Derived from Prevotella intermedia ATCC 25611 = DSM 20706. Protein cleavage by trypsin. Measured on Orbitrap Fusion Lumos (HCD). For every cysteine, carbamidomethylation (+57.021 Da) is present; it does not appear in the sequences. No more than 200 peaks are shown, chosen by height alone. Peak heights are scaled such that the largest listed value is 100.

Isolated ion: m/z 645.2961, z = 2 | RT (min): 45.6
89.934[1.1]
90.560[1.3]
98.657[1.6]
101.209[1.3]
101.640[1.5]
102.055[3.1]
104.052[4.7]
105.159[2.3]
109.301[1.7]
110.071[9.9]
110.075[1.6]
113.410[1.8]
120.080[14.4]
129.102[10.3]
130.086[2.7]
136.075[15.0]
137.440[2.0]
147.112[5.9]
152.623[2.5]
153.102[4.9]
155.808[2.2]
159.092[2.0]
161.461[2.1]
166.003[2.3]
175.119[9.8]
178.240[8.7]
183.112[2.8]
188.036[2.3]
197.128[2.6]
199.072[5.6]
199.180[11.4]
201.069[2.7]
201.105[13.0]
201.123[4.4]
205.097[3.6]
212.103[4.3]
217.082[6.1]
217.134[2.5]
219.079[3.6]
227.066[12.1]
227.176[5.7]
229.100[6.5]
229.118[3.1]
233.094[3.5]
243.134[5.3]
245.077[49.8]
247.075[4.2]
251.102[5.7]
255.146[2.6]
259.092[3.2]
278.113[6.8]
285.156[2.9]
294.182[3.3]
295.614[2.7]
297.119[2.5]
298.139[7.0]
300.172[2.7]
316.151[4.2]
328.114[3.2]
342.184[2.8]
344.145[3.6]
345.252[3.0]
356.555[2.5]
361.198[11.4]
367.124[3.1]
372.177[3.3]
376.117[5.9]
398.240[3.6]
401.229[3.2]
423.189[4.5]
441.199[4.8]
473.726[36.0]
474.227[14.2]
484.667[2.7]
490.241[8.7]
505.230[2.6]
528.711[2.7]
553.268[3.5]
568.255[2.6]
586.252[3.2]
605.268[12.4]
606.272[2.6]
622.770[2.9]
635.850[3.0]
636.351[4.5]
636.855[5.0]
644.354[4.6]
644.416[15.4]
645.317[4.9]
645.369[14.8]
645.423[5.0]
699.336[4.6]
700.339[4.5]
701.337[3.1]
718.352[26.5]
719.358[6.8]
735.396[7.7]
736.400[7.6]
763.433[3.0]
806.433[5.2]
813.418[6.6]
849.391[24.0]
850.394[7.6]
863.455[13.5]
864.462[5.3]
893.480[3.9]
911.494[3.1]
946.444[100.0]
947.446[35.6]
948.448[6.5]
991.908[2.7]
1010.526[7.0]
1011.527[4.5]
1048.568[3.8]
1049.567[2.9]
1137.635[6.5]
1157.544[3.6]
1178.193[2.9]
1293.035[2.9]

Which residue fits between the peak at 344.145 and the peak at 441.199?
Difference 97.054, in line with proline (P) (residue mass 97.053).

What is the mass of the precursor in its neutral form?
1288.578 Da, the result of (m/z minus 1.00728) times 2.

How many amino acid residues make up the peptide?
Length: 10 residues.

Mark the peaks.
y1 +R: 175.119
y2 +W: 361.198
y3 +E: 490.241
y4 +D: 605.268
y5 +L: 718.352
y6 +M: 849.391
y7 +P: 946.444
y7++: 473.726
b2 +ED: 245.077
b3 +V: 344.145
b4 +P: 441.199
b2-H2O: 227.066
b4-H2O: 423.189
a1: 102.055
a2: 217.082
a3: 316.151
int. VP: 197.128
int. PM-CO: 201.105
int. LD-CO: 201.123
int. PM: 229.100
int. LD: 229.118
int. PML: 342.184
int. PMLDE: 586.252
immonium M: 104.052
immonium W: 159.092
y7++ 13C: 474.227
y4 13C: 606.272
y5 13C: 719.358
y6 13C: 850.394
y7 13C: 947.446
y7 13C2: 948.448

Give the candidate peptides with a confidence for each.
EDVPMLDEWR
Estimated confidence: secure
Could also be: nothing close